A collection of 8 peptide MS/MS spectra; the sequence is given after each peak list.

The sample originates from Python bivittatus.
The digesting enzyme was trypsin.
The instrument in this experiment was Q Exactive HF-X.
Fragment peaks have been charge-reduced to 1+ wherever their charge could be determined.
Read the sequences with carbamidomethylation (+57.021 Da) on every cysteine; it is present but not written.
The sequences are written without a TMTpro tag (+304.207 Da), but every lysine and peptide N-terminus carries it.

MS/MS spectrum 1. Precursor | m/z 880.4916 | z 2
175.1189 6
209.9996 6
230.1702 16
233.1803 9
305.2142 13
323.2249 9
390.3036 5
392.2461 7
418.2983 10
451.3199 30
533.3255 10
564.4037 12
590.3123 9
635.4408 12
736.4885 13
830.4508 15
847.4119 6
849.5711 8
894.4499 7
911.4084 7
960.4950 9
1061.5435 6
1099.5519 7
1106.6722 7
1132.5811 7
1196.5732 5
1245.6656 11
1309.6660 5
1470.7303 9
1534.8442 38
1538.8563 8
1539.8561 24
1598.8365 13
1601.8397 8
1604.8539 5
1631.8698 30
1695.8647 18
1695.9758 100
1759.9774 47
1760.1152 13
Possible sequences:
1. SM(+15.99)DEQLTALK - 99%
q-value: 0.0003
Fragment assignments: 305.21 intact tag, 392.25 b1+, 451.32 y1+, 564.40 y2+, 590.31 b3-CH4SO+, 635.44 y3+, 736.49 y4+, 847.41 b5-CH4SO+, 849.57 y5+, 911.41 b5+, 960.50 b6-CH4SO+, 1061.54 b7-CH4SO+, 1106.67 y7+, 1132.58 b8-CH4SO+, 1196.57 b8+, 1245.67 b9-CH4SO+, 1309.67 b9+, 1759.98 precursor+

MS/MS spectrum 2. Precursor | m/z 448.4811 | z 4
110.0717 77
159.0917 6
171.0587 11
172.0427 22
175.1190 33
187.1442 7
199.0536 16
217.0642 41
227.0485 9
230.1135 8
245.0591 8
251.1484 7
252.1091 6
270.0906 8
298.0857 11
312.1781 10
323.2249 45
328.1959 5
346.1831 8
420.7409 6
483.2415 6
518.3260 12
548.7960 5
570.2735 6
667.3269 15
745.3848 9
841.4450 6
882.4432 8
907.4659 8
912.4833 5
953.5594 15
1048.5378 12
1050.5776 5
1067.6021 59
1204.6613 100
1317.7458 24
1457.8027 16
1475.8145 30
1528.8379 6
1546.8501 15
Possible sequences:
1. VNHEGPWPSHGNR - 99%
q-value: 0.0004
Fragment assignments: 110.07 immonium H, 159.09 immonium W, 175.12 y1+, 328.20 b3++, 346.18 y3+, 483.24 y4+, 518.33 b2+, 570.27 y5+, 667.33 y6+, 841.45 b5+

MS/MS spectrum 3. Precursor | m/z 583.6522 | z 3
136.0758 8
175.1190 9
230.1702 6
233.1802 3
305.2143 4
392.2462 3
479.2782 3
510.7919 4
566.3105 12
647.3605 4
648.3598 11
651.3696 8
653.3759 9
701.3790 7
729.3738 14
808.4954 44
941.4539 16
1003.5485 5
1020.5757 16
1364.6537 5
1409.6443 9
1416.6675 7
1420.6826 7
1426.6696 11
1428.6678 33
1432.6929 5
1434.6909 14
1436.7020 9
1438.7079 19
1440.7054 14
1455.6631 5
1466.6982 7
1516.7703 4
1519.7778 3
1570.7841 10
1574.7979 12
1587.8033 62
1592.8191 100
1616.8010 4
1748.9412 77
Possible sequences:
1. SSSYPDSNKR - 99%
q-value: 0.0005
Fragment assignments: 136.08 immonium Y, 175.12 y1+, 305.21 intact tag, 392.25 b1+, 479.28 b2+, 510.79 y6++, 566.31 b3+, 701.38 a4+, 729.37 b4+, 808.50 y4+, 941.45 b6+, 1003.55 y6-NH3+, 1020.58 y6+, 1748.94 precursor+

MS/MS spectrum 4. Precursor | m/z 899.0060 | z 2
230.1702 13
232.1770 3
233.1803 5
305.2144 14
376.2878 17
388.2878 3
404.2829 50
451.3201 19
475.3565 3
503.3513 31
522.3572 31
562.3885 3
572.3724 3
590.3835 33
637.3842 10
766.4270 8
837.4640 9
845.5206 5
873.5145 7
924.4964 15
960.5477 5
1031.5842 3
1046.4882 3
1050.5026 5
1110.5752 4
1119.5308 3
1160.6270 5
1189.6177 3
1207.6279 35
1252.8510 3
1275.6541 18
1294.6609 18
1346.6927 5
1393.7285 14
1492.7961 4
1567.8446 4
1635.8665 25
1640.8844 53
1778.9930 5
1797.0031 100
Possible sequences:
1. VVSPWSAEDAK - 99%
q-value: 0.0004
Fragment assignments: 305.21 intact tag, 376.29 a1+, 404.28 b1+, 451.32 y1+, 475.36 a2+, 503.35 b2+, 522.36 y2+, 562.39 a3+, 572.37 b3-H2O+, 590.38 b3+, 637.38 y3+, 766.43 y4+, 837.46 y5+, 845.52 a5+, 873.51 b5+, 924.50 y6+, 960.55 b6+, 1031.58 b7+, 1110.58 y7+, 1160.63 b8+, 1189.62 y8-H2O+, 1207.63 y8+, 1275.65 b9+, 1294.66 y9+, 1346.69 b10+, 1393.73 y10+, 1797.00 precursor+

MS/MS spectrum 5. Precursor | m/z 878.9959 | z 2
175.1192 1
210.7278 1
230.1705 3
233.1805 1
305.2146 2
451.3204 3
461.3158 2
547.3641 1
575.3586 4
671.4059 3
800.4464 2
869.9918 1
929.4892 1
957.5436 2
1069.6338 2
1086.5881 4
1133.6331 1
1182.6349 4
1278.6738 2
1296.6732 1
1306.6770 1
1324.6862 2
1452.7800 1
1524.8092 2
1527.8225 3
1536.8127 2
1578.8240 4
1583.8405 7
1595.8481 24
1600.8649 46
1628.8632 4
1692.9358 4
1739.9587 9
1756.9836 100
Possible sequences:
1. RNPGVEEGYK - 90%
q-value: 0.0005
Fragment assignments: 305.21 intact tag, 451.32 y1+, 461.32 b1+, 547.36 a2+, 575.36 b2+, 671.41 y3+, 800.45 y4+, 869.99 precursor-H2O++, 929.49 y5+, 957.54 b6+, 1086.59 b7+, 1182.63 y8+, 1278.67 y9-H2O+, 1296.67 y9+, 1306.68 b9+, 1756.98 precursor+

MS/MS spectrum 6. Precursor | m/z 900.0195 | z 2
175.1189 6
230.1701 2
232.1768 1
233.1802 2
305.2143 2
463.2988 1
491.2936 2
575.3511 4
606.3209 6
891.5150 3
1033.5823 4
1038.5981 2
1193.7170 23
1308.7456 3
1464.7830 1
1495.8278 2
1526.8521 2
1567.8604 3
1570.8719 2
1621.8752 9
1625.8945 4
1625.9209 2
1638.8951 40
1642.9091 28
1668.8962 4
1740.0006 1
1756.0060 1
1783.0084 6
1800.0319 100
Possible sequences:
1. WDGKETSLVR - 90%
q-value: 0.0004
Fragment assignments: 175.12 y1+, 305.21 intact tag, 463.30 a1+, 491.29 b1+, 575.35 y5+, 606.32 b2+, 1193.72 y8+, 1308.75 y9+

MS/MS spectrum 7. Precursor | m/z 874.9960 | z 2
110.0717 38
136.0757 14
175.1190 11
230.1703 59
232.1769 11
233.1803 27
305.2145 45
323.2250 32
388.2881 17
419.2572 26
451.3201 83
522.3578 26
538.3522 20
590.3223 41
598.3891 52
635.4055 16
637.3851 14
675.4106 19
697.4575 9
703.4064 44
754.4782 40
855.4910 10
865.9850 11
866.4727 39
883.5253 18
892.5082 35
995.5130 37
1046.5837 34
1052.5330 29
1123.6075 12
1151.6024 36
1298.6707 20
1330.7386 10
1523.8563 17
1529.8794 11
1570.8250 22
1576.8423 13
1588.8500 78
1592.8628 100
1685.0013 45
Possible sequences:
1. NGNIYEGVFK - 99%
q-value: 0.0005
Fragment assignments: 136.08 immonium Y, 305.21 intact tag, 419.26 b1+, 451.32 y1+, 590.32 b3+, 598.39 y2+, 675.41 a4+, 697.46 y3+, 703.41 b4+, 754.48 y4+, 865.99 precursor-H2O++, 866.47 b5+, 883.53 y5+, 995.51 b6+, 1046.58 y6+, 1052.53 b7+, 1123.61 a8+, 1151.60 b8+, 1298.67 b9+, 1330.74 y9+

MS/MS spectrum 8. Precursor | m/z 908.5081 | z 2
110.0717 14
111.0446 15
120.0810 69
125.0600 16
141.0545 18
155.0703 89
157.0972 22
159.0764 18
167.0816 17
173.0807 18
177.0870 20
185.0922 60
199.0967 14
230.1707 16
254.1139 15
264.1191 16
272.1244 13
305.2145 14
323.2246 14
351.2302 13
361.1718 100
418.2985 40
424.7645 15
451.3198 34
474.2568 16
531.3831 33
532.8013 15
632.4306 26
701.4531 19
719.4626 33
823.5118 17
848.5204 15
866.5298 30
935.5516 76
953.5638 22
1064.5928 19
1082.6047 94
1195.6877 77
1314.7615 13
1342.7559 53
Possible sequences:
1. LITSFSELFLPSSA - 99%
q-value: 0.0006
Fragment assignments: 120.08 immonium F, 157.10 internal PS-CO, 159.08 y2-H2O+, 167.08 internal PS-H2O, 177.09 y2+, 185.09 internal PS, 254.11 internal PSS-H2O, 264.12 y3+, 272.12 internal PSS, 305.21 intact tag, 361.17 y4+, 418.30 b1+, 474.26 y5+, 531.38 b2+, 632.43 b3+, 701.45 b4-H2O+, 719.46 b4+, 848.52 b5-H2O+, 866.53 b5+, 935.55 b6-H2O+, 953.56 b6+, 1064.59 b7-H2O+, 1082.60 b7+, 1195.69 b8+, 1314.76 a9+, 1342.76 b9+